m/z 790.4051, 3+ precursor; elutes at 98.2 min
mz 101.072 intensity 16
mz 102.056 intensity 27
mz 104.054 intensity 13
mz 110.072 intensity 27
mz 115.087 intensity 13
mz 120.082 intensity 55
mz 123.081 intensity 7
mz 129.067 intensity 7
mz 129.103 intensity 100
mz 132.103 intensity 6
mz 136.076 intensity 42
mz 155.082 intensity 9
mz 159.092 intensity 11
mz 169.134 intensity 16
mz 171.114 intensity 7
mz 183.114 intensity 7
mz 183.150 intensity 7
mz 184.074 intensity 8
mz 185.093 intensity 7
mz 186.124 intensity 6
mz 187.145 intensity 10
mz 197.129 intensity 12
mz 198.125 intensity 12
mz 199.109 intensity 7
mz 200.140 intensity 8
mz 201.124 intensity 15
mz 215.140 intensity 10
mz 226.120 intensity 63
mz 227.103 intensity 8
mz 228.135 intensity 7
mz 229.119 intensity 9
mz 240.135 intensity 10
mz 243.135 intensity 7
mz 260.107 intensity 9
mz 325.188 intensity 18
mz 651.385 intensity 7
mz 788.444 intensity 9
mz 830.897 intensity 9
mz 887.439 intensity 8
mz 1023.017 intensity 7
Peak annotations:
101.072 immonium Q
102.056 immonium E
110.072 immonium H
136.076 immonium Y
198.125 a2
226.120 b2
325.188 b3
651.385 y5
788.444 y6
830.897 y14(2+)
887.439 y15(2+)
1023.017 y18(2+)
Sequences that fit:
- PQVSALLGEEDEEALHYLTRV [90%]
Mods: none; Calculated monoisotopic mass: 2368.1911 Da; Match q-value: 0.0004; Precursor neutral mass: 2368.193 Da; Order taken from the database: P1-Q2, S4-L6, G8-L15, Y17-V21

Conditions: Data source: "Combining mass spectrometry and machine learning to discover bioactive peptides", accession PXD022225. The origin of the sample is Mus musculus. Heat-stabilized tissue extracted with 0.5% acetic acid or 6 M urea, 10 kDa MWCO filtration, C8 StageTips, no reduction/alkylation; nano-LC C18 160 min gradient on Q Exactive/QE HF, top6 HCD DDA. Conditions of this sample: material: brain; strain: C57BL/KS; genotype: Lepr db/+; health: lean control; time: age 15 weeks. Enzyme: none (no digestion step). The spectra were recorded with HCD fragmentation.